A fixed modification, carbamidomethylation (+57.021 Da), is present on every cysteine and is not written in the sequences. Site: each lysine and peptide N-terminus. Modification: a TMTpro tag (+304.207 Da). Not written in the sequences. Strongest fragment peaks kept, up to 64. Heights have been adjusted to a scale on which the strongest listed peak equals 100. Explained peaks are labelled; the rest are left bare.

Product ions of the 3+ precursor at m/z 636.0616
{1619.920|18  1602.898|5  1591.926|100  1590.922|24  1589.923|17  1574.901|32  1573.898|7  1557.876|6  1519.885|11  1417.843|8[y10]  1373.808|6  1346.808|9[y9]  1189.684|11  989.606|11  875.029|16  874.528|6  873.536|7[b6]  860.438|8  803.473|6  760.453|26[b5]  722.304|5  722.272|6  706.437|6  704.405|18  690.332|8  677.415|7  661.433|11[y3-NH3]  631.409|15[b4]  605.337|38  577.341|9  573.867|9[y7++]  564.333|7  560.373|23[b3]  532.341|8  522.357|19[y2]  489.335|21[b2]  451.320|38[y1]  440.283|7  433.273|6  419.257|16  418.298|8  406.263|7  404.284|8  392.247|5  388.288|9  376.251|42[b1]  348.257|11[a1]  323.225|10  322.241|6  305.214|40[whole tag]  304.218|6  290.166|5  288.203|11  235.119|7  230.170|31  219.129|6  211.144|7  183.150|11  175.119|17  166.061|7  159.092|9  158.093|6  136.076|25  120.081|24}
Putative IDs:
1) ALAAELNQLRAK (near certain, 99%)
Modified residues: only the fixed ones
Mass error: -1.4 ppm
Backbone bonds with an ion: 8 of 11
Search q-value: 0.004
Taxon: Rattus norvegicus
Precursor neutral mass: 1905.163 Da
Residues the ladder does not order: N7-R10

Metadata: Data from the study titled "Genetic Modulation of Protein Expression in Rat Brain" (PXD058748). The origin of the sample is Rattus norvegicus. Experimental condition: material: whole brain. Protease: trypsin. The instrument was Orbitrap Fusion, and the fragmentation method was HCD.